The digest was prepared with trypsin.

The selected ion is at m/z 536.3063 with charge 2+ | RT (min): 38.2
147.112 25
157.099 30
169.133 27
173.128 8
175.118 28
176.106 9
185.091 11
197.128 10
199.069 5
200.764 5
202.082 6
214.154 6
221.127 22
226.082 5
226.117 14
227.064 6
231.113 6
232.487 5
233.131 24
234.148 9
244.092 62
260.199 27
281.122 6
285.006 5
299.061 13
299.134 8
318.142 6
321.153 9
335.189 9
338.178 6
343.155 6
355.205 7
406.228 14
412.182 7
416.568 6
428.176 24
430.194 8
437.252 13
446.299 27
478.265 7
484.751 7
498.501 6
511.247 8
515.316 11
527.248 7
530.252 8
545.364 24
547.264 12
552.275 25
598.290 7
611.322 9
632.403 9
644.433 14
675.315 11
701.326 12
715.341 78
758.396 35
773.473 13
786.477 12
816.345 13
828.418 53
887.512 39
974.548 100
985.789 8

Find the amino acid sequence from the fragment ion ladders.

The precursor at m/z 536.3063 with charge 2+ has a neutral mass of 1070.598 Da.

y ions: C-terminus first, starting mass water plus a proton (19.018):
y1 147.112: +128.094 = K
y2 260.199: +113.087 = L/I
y4 446.299: +186.100 = maybe S + V; order not shown
y5 545.364: +99.065 = V
y6 644.433: +99.069 = V
y7 773.473: +129.040 = E
y8 887.512: +114.039 = N
y9 974.548: +87.036 = S
Delta (MH+ - last y): 97.06 = P

b series, read from the N-terminus, beginning at a proton (1.007):
b2 185.091: +184.084 = maybe P + S; order not shown
b3 299.134: +114.043 = N
b4 428.176: +129.042 = E
b5 527.248: +99.072 = V

From these steps alone: PSNEVV[186.100]LK. L = Leu or Ile.

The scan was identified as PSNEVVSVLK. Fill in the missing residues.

186.100 = SV (calculated 186.100)
Its calculated mass is 1070.597 Da, and the precursor gives 1070.598.

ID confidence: firm
Assignments: {"147.112": "y1", "157.099": "a2", "185.091": "b2", "260.199": "y2", "281.122": "b3-H2O", "299.134": "b3", "428.176": "b4", "430.194": "internal SNEV", "446.299": "y4", "527.248": "b5", "545.364": "y5", "644.433": "y6", "773.473": "y7", "887.512": "y8", "974.548": "y9"}